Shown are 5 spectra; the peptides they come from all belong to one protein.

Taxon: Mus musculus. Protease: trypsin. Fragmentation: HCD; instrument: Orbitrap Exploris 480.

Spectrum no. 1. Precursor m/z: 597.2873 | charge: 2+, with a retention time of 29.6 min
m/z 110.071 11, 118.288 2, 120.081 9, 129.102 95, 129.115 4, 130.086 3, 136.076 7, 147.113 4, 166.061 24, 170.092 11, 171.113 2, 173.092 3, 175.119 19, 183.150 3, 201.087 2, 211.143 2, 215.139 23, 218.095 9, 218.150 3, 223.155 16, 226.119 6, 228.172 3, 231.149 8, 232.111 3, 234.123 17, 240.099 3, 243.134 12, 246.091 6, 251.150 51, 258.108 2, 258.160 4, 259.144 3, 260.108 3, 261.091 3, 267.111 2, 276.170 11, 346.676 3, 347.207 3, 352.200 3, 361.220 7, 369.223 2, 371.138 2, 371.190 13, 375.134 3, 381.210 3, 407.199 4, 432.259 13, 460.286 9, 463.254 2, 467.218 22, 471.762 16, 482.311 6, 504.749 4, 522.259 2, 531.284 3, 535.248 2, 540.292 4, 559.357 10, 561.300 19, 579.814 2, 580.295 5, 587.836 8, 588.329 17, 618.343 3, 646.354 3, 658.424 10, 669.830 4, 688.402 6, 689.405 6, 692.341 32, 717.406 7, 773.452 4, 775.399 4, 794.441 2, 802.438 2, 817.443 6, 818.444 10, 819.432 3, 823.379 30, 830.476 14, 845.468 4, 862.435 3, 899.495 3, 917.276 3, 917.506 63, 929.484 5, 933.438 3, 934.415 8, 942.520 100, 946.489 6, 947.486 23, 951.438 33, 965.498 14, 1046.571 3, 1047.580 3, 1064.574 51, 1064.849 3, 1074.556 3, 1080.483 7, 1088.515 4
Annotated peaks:
ion	m/z
imm(R)	129.115
y(1)	175.119
a(2)	215.139
b(2)	243.134
y(6)++	346.676
y(3)	361.220
b(3)	371.190
y(4)	432.259
y(8)-H2O++	467.218
y(5)	561.300
y(6)	692.341
y(7)	823.379
y(8)-H2O	933.438
y(8)-NH3	934.415
y(8)	951.438
y(9)	1080.483
Peptide matches: {"LEQMMEASVR": "confident"}
Further peaks fit a co-eluting peptide: KFSGDVVLTAR (2+, m/z 596.84): b(2) 276.170, y(3) 347.207, y(4) 460.286, b(5) 535.248, y(5) 559.357, y(6) 658.424, y(7) 773.452, y(8) 830.476, y(9) 917.506, y(10) 1064.574

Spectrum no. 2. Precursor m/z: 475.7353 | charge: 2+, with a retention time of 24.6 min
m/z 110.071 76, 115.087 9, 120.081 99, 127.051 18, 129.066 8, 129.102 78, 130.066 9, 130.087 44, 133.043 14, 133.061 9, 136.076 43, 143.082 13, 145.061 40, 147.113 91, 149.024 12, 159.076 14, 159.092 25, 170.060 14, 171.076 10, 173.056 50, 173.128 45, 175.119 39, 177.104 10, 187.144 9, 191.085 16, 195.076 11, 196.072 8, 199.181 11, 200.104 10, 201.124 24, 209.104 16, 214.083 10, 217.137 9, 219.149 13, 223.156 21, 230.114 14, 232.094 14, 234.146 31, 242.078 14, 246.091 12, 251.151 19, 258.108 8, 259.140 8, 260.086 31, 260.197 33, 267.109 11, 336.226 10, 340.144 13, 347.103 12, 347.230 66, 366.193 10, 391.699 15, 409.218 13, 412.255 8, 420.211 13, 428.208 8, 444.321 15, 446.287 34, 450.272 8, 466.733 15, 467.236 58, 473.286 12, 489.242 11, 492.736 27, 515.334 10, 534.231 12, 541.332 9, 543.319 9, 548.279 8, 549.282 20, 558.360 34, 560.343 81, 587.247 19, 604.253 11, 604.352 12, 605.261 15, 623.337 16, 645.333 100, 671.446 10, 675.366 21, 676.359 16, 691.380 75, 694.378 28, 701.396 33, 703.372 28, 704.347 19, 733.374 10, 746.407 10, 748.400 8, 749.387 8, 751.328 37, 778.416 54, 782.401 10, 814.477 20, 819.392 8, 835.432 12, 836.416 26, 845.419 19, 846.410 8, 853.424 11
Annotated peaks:
ion	m/z
y(1)-H2O	129.102
y(1)-NH3	130.087
a(2)	145.061
y(1)	147.113
b(2)	173.056
a(3)	232.094
b(3)-H2O	242.078
b(3)	260.086
y(2)	260.197
y(3)	347.230
y(8)-H2O++	409.218
prec-H2O++	466.733
y(5)-NH3	543.319
y(5)	560.343
y(6)	691.380
y(7)	778.416
y(8)	835.432
Peptide matches: {"DGSMNVSLK": "confident"}

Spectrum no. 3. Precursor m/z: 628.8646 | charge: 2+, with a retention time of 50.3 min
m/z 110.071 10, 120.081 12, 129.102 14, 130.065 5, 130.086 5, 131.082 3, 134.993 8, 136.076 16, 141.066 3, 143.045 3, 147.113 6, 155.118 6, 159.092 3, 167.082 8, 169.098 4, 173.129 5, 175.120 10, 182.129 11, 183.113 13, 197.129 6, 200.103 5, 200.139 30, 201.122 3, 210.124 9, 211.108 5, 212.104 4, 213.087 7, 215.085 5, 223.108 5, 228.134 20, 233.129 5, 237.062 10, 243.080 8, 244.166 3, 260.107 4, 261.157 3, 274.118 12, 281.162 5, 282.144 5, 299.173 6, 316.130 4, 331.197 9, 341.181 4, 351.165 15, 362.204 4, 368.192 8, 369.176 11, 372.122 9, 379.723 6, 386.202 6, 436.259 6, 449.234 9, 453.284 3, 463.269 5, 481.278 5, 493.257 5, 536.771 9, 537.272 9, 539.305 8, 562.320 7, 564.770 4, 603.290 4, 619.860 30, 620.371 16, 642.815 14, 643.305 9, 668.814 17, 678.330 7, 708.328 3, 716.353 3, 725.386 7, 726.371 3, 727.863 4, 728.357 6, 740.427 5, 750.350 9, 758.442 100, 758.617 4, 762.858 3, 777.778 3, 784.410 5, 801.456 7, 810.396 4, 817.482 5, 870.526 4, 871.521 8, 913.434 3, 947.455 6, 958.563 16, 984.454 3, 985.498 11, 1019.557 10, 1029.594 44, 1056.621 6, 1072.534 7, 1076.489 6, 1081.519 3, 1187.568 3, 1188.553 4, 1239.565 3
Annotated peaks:
ion	m/z
y(1)-H2O	129.102
y(1)-NH3	130.086
y(1)	147.113
int(SI-CO)	173.129
int(SI-H2O)	183.113
int(PV)	197.129
a(2)	200.139
int(SI)	201.122
b(2)-H2O	210.124
b(2)-NH3	211.108
b(2)	228.134
b(3)-H2O	281.162
b(3)-NH3	282.144
b(3)	299.173
y(7)++	331.197
y(4)	362.204
b(4)-H2O	368.192
b(4)-NH3	369.176
y(8)++	379.723
b(4)	386.202
y(9)++	436.259
y(5)	449.234
b(5)-H2O	481.278
y(6)	562.320
prec-H2O++	619.860
y(8)-H2O	740.427
y(8)	758.442
y(9)	871.521
y(10)	958.563
y(11)	1029.594
Peptide matches: {"QVASIPVLSGGTK": "confident"}

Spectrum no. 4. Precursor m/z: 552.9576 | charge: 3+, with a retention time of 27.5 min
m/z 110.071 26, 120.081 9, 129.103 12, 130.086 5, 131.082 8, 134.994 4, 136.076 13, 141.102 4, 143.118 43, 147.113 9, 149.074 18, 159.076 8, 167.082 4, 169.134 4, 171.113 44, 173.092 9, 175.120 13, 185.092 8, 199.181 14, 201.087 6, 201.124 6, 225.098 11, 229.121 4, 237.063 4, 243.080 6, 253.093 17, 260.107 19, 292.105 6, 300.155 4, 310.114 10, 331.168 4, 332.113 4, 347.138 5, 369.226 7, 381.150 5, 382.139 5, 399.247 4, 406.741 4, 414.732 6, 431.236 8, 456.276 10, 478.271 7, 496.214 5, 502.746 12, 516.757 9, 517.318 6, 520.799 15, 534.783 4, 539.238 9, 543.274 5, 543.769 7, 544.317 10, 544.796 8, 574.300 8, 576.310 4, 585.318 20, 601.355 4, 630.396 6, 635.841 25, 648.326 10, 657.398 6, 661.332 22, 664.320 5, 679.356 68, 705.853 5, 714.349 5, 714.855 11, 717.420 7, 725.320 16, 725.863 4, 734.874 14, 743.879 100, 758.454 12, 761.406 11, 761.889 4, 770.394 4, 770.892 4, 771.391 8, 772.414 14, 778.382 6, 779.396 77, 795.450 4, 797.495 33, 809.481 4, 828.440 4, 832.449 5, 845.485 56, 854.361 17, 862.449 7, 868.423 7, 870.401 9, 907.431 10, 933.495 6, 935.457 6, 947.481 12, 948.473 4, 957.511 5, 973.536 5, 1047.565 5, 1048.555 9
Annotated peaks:
ion	m/z
a(2)	143.118
b(2)	171.113
y(1)	175.120
b(3)	300.155
y(3)	369.226
y(7)++	406.741
y(8)++	456.276
y(9)++	520.799
y(10)-H2O++	576.310
y(10)++	585.318
y(11)++	635.841
y(12)++	679.356
y(13)-H2O++	734.874
y(13)++	743.879
y(14)-H2O++	770.394
y(14)-H2O++ M+1	770.892
y(14)++	779.396
y(7)-NH3	795.450
Peptide matches: {"VAESTEEVSSLRPPR": "confident"}
Further peaks fit a co-eluting peptide: DHEWGFC(cam)R (2+, m/z 553.73): b(2) 253.093, b(3) 382.139, y(4) 539.238, y(5) 725.320, y(6) 854.361

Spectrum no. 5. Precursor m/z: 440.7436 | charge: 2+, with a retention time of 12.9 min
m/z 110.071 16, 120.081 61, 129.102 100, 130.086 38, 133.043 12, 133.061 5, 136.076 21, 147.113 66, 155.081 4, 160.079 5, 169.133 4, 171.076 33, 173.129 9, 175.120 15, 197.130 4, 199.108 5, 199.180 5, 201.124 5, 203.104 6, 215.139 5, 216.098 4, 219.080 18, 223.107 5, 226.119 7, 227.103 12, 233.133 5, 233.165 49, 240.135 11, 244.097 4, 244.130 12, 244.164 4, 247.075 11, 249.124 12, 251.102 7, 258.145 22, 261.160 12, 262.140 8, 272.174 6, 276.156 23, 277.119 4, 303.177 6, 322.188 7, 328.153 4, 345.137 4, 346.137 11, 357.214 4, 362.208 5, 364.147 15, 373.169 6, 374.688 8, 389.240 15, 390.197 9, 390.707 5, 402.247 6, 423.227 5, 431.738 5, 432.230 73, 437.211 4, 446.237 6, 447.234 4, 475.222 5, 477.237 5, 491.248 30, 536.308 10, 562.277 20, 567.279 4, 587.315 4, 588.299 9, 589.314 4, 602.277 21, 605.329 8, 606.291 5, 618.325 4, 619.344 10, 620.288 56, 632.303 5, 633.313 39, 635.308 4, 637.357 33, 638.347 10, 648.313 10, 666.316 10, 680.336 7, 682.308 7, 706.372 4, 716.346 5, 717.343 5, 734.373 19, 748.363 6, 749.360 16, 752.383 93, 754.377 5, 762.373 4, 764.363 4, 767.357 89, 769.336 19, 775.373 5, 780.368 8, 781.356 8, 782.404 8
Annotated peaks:
ion	m/z
imm(F)	120.081
y(1)-H2O	129.102
y(1)-NH3	130.086
y(1)	147.113
b(2)-H2O	226.119
b(2)-NH3	227.103
b(2)	244.130
y(2)-H2O	258.145
y(2)	276.156
b(3)-NH3	328.153
int(TFL)	362.208
y(3)	389.240
prec-H2O++	431.738
prec-NH3++	432.230
b(4)-NH3	475.222
int(DTFL)	477.237
int(TFLE)	491.248
y(4)	536.308
b(5)-H2O	587.315
b(5)-NH3	588.299
b(5)	605.329
y(5)-H2O	619.344
y(5)	637.357
b(6)-NH3	717.343
b(6)	734.373
y(6)	752.383
Peptide matches: {"KDTFLEK": "confident"}

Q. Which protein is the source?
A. Intermembrane lipid transfer protein VPS13C (Vps13c, Q8BX70).